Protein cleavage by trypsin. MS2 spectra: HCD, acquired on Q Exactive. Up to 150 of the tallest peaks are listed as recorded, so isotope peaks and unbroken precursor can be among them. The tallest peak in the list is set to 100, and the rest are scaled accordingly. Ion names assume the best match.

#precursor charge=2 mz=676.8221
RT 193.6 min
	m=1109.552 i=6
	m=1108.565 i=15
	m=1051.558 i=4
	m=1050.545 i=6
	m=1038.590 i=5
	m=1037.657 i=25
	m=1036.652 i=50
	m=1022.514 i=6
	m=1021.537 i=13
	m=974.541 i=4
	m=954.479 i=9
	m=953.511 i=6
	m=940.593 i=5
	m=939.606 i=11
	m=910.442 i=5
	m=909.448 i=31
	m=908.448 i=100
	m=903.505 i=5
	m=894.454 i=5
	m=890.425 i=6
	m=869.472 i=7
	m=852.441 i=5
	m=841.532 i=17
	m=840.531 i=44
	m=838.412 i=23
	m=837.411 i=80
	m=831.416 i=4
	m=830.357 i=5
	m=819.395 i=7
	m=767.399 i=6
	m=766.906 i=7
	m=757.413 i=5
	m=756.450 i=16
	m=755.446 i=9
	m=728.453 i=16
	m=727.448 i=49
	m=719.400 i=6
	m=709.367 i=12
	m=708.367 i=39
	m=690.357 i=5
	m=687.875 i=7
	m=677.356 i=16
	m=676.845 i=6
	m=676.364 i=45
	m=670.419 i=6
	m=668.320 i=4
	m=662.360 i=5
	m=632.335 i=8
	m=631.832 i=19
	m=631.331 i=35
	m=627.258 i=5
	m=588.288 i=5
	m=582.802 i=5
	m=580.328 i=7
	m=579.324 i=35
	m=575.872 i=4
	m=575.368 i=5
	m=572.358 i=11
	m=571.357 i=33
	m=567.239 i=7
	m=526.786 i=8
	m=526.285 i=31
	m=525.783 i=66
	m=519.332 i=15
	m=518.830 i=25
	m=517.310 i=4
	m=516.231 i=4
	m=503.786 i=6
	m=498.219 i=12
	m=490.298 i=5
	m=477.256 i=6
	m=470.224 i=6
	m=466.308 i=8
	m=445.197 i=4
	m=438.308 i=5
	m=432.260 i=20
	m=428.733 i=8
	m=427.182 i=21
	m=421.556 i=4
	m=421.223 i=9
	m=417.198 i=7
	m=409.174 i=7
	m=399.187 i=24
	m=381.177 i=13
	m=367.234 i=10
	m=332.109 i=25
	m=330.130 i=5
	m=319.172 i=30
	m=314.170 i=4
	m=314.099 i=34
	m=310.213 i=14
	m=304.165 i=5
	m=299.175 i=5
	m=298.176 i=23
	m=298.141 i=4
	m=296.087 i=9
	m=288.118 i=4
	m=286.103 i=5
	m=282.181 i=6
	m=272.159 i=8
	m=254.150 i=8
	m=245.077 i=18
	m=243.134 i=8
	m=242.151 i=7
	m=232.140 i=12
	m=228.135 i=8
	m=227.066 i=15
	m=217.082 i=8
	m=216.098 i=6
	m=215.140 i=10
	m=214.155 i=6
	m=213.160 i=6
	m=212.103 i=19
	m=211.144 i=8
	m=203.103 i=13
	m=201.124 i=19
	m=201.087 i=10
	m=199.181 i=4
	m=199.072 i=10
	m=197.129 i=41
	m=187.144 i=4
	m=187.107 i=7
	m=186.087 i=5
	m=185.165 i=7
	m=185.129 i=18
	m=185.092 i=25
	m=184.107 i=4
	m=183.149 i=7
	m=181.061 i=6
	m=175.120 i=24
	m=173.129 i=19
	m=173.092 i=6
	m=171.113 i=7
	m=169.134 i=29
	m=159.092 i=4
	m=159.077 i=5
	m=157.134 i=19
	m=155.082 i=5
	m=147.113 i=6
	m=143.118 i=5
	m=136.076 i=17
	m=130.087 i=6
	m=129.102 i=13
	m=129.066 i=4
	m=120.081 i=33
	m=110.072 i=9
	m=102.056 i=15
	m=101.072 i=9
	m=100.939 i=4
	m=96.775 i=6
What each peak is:
175.120	y1 +R
232.140	y2 +G
319.172	y3 +S
432.260	y4 +L
579.324	y5 +F
708.367	y6 +E
837.411	y7 +E
908.448	y8 +A
1021.537	y9 +L
1108.565	y10 +S
245.077	b2 +ED
332.109	b3 +S
445.197	b4 +L
516.231	b5 +A
690.357	y6-H2O
819.395	y7-H2O
227.066	b2-H2O
314.099	b3-H2O
427.182	b4-H2O
498.219	b5-H2O
627.258	b6-H2O
102.056	a1
217.082	a2
417.198	a4
254.150	int SLA-H2O
272.159	int SLA
314.170	int LAE
330.130	int AEE
120.081	imm(F)
580.328	y5 iso1
709.367	y6 iso1
838.412	y7 iso1
909.448	y8 iso1
Sequence: EDSLAEEFLSGR (prob. 0.99)
Monoisotopic mass: 1351.6256 Da
Mass error: +3.0 ppm
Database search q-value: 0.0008
Measured neutral mass: 1351.630 Da